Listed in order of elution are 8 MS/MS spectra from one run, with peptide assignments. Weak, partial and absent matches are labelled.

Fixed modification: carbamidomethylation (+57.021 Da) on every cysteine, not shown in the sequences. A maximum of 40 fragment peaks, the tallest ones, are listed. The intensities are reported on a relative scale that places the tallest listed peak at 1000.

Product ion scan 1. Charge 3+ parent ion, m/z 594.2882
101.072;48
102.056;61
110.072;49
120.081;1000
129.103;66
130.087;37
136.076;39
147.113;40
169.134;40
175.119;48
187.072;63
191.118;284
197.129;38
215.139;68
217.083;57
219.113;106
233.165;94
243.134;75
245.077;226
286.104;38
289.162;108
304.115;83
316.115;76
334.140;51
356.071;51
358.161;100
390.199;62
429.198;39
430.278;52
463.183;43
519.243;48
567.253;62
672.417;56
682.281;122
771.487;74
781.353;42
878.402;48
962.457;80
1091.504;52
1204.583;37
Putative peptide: FADEILESNK[GG]ENEK selected as M+1 (prob. 99%)
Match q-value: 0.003 | Organism: Homo sapiens
Annotation: Imm-E at 102.056, Imm-F at 120.081, y1-H2O at 129.103, y1-NH3 at 130.087, y1 at 147.113, AD internal at 187.072, a2 at 191.118, EI-CO internal at 215.139, ES internal at 217.083, b2 at 219.113, EI internal at 243.134, DE internal at 245.077, ADE internal at 316.115, b3 at 334.140, DEI internal at 358.161, y3 at 390.199, ADEI internal at 429.198, b4 at 463.183, y4 at 519.243, y7 at 962.457, y8 at 1091.504, y9 at 1204.583

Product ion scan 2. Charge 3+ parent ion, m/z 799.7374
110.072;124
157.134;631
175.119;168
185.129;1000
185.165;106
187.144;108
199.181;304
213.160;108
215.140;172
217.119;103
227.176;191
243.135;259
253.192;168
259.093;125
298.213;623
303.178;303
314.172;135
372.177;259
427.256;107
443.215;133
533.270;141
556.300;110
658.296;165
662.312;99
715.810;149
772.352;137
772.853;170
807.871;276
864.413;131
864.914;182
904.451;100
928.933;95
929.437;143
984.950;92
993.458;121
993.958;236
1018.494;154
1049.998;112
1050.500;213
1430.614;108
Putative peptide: ALILEEIAIDCHNK[GG]ETEQR selected as M+1 (prob. 99%)
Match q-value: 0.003 | Organism: Homo sapiens
Annotation: Imm-H at 110.072, a2 at 157.134, y1 at 175.119, b2 at 185.129, LI-CO internal at 199.181, LE-CO internal at 215.140, LI internal at 227.176, LE internal at 243.135, EE internal at 259.093, b3 at 298.213, y2 at 303.178, EIA internal at 314.172, LEE internal at 372.177, EIAI internal at 427.256, EEIA internal at 443.215, y4 at 533.270, y9++ at 658.296, y5 at 662.312, y10++ at 715.810, y11++ at 772.352, y11++ 13C at 772.853, y12++ at 807.871, y13++ at 864.413, y13++ 13C at 864.914, y6 at 904.451, y14++ at 928.933, y14++ 13C at 929.437, y15-NH3++ at 984.950, y15++ at 993.458, y15++ 13C at 993.958, y7 at 1018.494, y16++ at 1049.998, y16++ 13C at 1050.500, y10 at 1430.614

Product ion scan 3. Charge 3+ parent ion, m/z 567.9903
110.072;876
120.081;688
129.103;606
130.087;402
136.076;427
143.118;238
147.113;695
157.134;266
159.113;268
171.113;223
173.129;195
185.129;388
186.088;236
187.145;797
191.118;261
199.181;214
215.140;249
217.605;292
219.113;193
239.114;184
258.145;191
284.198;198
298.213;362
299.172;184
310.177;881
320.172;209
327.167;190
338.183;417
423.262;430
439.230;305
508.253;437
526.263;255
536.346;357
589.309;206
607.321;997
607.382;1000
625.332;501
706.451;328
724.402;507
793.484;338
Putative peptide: SLHTSVVANSVALLYK (prob. 99%)
Mass error: +1.7 ppm | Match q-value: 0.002 | Organism: Homo sapiens
Annotation: Imm-H at 110.072, y1-H2O at 129.103, y1-NH3 at 130.087, Imm-Y at 136.076, VA-CO internal at 143.118, y1 at 147.113, AL-CO internal at 157.134, VA internal at 171.113, a2 at 173.129, AL internal at 185.129, AN internal at 186.088, HT internal at 239.114, SVA internal at 258.145, VAL internal at 284.198, ALL internal at 298.213, y2 at 310.177, b3-H2O at 320.172, b3 at 338.183, y3 at 423.262, b4 at 439.230, b5-H2O at 508.253, b5 at 526.263, y4 at 536.346, b6-H2O at 607.321, y5 at 607.382, b6 at 625.332, y6 at 706.451, b7 at 724.402, y7 at 793.484

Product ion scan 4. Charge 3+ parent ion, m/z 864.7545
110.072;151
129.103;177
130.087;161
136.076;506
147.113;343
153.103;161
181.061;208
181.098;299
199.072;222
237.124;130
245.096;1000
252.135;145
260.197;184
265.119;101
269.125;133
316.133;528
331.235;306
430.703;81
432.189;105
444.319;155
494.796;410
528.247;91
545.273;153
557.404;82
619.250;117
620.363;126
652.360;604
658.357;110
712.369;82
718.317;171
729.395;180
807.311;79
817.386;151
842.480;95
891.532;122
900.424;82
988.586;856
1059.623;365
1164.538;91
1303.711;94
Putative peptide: ECPEGH[Oxidation]VVTYTPM[Oxidation]APGNYLIAIK (prob. 20%); alternatively ECP[Oxidation]EGHVVTYTPM[Oxidation]APGNYLIAIK (prob. 15%)
Annotation under the best match: Imm-H at 110.072, y1-H2O at 129.103, y1-NH3 at 130.087, Imm-Y at 136.076, y1 at 147.113, TY-CO internal at 237.124, PM[Oxidation] internal at 245.096, y2 at 260.197, TY internal at 265.119, PGN internal at 269.125, PM[Oxidation]A internal at 316.133, y3 at 331.235, PGNY internal at 432.189, y4 at 444.319, y9++ at 494.796, PGNYL internal at 545.273, y5 at 557.404, y12-CH4SO++ at 620.363, y12++ at 652.360, PGNYLI internal at 658.357, b7-H2O at 807.311, y8 at 891.532, y9 at 988.586, y10 at 1059.623, y12 at 1303.711

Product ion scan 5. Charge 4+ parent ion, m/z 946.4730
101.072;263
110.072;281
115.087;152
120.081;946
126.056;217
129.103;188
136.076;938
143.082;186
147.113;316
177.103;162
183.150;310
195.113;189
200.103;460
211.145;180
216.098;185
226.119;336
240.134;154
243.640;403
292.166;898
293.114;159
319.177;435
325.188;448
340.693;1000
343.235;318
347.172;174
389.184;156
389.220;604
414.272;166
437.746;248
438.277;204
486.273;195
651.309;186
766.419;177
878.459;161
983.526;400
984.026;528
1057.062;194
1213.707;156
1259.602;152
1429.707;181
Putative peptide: AAGFPQYAQLYEDSQFPINIVAVK[GG]NDHDFLEK selected as M+1 (prob. 85%)
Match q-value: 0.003 | Organism: Homo sapiens
Annotation: Imm-Q at 101.072, Imm-H at 110.072, a2 at 115.087, Imm-F at 120.081, y1-H2O at 129.103, Imm-Y at 136.076, b2 at 143.082, y1 at 147.113, b3 at 200.103, a4 at 319.177, PIN internal at 325.188, b4 at 347.172, PQY internal at 389.184, QFPI internal at 486.273, y14++ at 878.459, y16++ at 983.526, y16++ 13C at 984.026, y17++ at 1057.062, y9 at 1259.602, y11 at 1429.707

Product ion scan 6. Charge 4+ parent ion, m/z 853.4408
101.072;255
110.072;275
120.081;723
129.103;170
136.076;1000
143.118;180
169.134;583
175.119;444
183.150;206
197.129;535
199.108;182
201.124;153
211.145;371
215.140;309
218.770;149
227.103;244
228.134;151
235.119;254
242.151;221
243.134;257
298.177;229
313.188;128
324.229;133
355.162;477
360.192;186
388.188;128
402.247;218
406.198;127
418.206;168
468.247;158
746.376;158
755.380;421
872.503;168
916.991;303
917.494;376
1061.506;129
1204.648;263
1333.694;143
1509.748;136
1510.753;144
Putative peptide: PVYTLK[GG]EAYDNGLPLLPHTLCAAILDQDR (prob. 90%)
Mass error: +0.0 ppm | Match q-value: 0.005 | Organism: Homo sapiens
Annotation: Imm-Q at 101.072, Imm-H at 110.072, Imm-Y at 136.076, a2 at 169.134, y1 at 175.119, b2 at 197.129, LPL internal at 324.229, b3 at 360.192, y3 at 418.206, y13-H2O++ at 746.376, y13++ at 755.380, y16++ at 916.991, y16++ 13C at 917.494, y9 at 1061.506, y13 at 1509.748, y13 13C at 1510.753

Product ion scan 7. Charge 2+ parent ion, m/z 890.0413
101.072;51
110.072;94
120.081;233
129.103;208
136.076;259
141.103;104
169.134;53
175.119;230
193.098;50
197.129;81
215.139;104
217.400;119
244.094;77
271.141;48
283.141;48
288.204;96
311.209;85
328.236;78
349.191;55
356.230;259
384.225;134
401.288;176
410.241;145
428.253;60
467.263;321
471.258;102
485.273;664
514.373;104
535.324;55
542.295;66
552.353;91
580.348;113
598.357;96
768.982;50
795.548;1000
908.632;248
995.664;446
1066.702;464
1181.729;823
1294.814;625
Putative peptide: ELK[GG]LN[Deamidated]ASLPALLLIR (prob. 90%)
Mass error: +0.8 ppm | Organism: Homo sapiens
Annotation: y1 at 175.119, a2 at 215.139, y2 at 288.204, LK[GG]-CO internal at 328.236, LK[GG] internal at 356.230, y3 at 401.288, b3-H2O at 467.263, K[GG]LN[Deamidated] internal at 471.258, b3 at 485.273, y4 at 514.373, K[GG]LN[Deamidated]A internal at 542.295, b4-H2O at 580.348, b4 at 598.357, y13++ at 768.982, y7 at 795.548, y8 at 908.632, y9 at 995.664, y10 at 1066.702, y11 at 1181.729, y12 at 1294.814

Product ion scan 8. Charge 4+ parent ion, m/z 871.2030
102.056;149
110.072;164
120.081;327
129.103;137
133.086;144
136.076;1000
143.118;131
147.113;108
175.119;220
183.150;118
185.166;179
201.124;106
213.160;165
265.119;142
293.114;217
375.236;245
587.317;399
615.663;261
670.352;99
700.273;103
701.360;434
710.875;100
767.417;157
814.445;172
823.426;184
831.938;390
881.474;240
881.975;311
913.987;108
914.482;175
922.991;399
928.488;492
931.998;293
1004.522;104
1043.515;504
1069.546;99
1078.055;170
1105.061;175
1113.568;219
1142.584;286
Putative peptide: QAHTM[Oxidation]DPQLRLLLEVTYEAIVDGGINPDSLR selected as M+1 (prob. 95%)
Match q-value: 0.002 | Organism: Homo sapiens
Annotation: Imm-E at 102.056, Imm-H at 110.072, Imm-Y at 136.076, y1 at 175.119, IV-CO internal at 185.166, VT internal at 201.124, IV internal at 213.160, TY internal at 265.119, YE internal at 293.114, y3 at 375.236, y5 at 587.317, b6 at 700.273, y6 at 701.360, b12++ at 710.875, b13++ at 767.417, y7 at 814.445, b14-NH3++ at 823.426, b14++ at 831.938, b15++ at 881.474, b15++ 13C at 881.975, b16-H2O++ at 922.991, y9 at 928.488, b16++ at 931.998, b17-H2O++ at 1004.522, y10 at 1043.515, b18-NH3++ at 1069.546, b18++ at 1078.055, b19-NH3++ at 1105.061, b19++ at 1113.568, y11 at 1142.584

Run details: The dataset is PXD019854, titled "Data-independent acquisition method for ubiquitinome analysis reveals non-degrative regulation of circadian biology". The sample material stems from Homo sapiens. The enzyme used for digestion was trypsin. Mass spectrometer: Q Exactive. Fragmentation method: HCD.